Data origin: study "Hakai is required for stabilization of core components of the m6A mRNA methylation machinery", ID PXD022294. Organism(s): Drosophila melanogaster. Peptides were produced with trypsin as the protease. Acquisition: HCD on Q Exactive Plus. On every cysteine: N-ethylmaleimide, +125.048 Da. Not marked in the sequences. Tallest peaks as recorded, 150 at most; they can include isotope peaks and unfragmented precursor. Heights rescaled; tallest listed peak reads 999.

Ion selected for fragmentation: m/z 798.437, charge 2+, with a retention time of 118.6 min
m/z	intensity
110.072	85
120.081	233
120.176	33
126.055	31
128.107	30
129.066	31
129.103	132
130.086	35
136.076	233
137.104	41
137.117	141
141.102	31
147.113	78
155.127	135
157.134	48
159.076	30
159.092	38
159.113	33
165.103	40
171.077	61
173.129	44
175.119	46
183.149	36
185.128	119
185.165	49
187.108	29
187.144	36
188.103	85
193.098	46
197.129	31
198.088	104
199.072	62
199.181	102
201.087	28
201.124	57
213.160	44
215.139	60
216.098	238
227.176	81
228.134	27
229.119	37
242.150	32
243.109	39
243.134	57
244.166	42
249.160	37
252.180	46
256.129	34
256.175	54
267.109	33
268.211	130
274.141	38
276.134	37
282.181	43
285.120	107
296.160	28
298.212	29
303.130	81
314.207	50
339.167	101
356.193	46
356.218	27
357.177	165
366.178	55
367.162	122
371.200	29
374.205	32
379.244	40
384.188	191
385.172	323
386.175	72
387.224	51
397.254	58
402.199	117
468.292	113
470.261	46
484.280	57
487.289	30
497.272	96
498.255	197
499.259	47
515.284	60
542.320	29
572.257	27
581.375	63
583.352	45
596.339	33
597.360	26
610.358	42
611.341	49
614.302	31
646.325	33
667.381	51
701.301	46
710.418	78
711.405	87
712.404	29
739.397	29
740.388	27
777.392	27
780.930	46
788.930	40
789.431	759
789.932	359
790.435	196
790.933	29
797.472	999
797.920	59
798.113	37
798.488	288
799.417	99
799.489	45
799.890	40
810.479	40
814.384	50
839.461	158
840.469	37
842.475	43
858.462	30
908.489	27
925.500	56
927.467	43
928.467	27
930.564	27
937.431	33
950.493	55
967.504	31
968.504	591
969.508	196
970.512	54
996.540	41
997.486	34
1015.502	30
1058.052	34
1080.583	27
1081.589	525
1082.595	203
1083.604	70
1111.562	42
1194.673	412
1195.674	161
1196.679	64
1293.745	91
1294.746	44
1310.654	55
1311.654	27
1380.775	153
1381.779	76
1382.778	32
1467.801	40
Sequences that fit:
#1 QSSVLIEEEIAEIK[Label:13C(6)15N(2)] 99%
Mods: a heavy SILAC label on K14 | Molecular formula: C63[13C]6H118N14[15N]2O26 | Theoretical neutral mass: 1594.8545 Da | Protein: Nuclear autoantigenic sperm protein homolog (Nasp, Q9I7K6) | Position in protein: 351-364 | Organism: Drosophila melanogaster | Stretches of unproven order: none
Ion assignments: y1 = 155.127, y2 = 268.211, y3 = 397.254, y4 = 468.292, y5 = 581.375, y6 = 710.418, y7 = 839.461, y8 = 968.504, y9 = 1081.589, y10 = 1194.673, y11 = 1293.745, y12 = 1380.775, y13 = 1467.801, b2 = 216.098, b3 = 303.130, b4 = 402.199, b5 = 515.284, b9 = 1015.502, y1-H2O = 137.117, y3-H2O = 379.244, y8-H2O = 950.493, b2-H2O = 198.088, b2-NH3 = 199.072, b3-H2O = 285.120, b4-H2O = 384.188, b4-NH3 = 385.172, b5-H2O = 497.272, b5-NH3 = 498.255, b6-H2O = 610.358, b6-NH3 = 611.341, b7-H2O = 739.397, b7-NH3 = 740.388, b9-H2O = 997.486, b10-NH3 = 1111.562, b12-H2O = 1310.654, a2 = 188.103, a4 = 374.205, a5 = 487.289, p-H2O(2+) = 789.431, internal IA-CO = 157.134, internal SV-CO = 159.113, internal IA = 185.128, internal VL-CO = 185.165, internal SV = 187.108, internal LI-CO = 199.181, internal AE = 201.087, internal VL = 213.160, internal IE-CO = 215.139, internal LI = 227.176, internal IE = 243.134, internal SSV-H2O = 256.129, internal SSV = 274.141, internal LIE = 356.218, internal SSVL = 387.224, b4-NH3+i = 386.175, b5-NH3+i = 499.259, p-H2O(2+)+i = 789.932, p-H2O(2+)+2i = 790.435, p-H2O(2+)+3i = 790.933, y7+i = 840.469, y8+i = 969.508, y8+2i = 970.512, y9+i = 1082.595, y9+2i = 1083.604, y10+i = 1195.674, y10+2i = 1196.679, y11+i = 1294.746, b12-H2O+i = 1311.654, y12+i = 1381.779, y12+2i = 1382.778